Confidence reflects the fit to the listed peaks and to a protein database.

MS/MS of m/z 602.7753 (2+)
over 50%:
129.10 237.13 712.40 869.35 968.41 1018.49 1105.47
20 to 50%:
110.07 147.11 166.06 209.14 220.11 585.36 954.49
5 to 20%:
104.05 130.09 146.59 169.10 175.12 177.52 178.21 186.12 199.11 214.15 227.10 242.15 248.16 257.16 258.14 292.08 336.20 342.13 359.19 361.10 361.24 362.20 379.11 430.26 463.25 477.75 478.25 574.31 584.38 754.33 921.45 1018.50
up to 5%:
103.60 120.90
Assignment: VHVDC(+57.02)MTSQK [near certain, 99%]
Theoretical neutral mass: 1203.5376 Da | Precursor mass error: -1.3 ppm | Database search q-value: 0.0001 | Neutral mass: 1203.536 Da | Residues the ladder does not order: C5-M6, S8-Q9
Peak annotations:
m/z 104.05: imm M
m/z 110.07: imm H
m/z 129.10: y1-H2O
m/z 130.09: y1-NH3
m/z 147.11: y1
m/z 209.14: a2
m/z 237.13: b2
m/z 257.16: y2-H2O
m/z 258.14: y2-NH3
m/z 292.08: int C(+57.02)M
m/z 336.20: b3
m/z 362.20: y3
m/z 463.25: y4
m/z 754.33: y6
m/z 869.35: y7
m/z 968.41: y8
m/z 1105.47: y9

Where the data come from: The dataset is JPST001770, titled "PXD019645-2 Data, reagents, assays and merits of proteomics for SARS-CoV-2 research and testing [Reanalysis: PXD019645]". Proteins were subjected to digestion with trypsin. Data acquired on Orbitrap Fusion Lumos.